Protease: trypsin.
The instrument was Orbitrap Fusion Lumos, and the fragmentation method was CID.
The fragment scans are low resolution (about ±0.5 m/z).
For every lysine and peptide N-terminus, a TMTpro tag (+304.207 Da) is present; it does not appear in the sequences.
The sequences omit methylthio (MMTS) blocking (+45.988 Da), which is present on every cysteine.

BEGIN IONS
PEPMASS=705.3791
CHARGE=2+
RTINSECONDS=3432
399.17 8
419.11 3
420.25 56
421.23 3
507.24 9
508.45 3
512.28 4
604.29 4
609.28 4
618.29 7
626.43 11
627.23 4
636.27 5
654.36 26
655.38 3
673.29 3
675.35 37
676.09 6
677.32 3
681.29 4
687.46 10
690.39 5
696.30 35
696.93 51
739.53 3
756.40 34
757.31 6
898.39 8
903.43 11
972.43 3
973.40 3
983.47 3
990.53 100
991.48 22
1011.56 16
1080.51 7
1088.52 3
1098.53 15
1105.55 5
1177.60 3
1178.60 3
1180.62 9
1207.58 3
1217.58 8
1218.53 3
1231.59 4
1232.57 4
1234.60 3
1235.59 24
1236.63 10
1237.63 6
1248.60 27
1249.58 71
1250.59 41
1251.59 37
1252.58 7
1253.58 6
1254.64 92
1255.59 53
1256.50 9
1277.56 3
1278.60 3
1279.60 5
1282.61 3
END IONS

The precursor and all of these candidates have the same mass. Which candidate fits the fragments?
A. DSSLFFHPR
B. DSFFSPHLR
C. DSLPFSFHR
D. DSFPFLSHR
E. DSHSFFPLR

Choice D, DSFPFLSHR. How many b and y ions does each candidate match? 6 for A, 9 for B, 7 for C, 13 for D and 6 for E.

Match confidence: 99%
Peak labels: 399.17 (y3) | 512.28 (y4) | 756.40 (y6) | 903.43 (y7) | 990.53 (y8) | 420.25 (b1) | 507.24 (b2) | 654.36 (b3) | 898.39 (b5) | 1011.56 (b6) | 1098.53 (b7) | 1235.59 (b8) | 972.43 (y8-H2O) | 636.27 (b3-H2O) | 1080.51 (b7-H2O) | 1217.58 (b8-H2O) | 626.43 (a3) | 1207.58 (a8) | 696.30 (prec-H2O^2+) | 421.23 (b1 isotope) | 655.38 (b3 isotope) | 757.31 (y6 isotope) | 991.48 (y8 isotope) | 1218.53 (b8-H2O isotope) | 1236.63 (b8 isotope)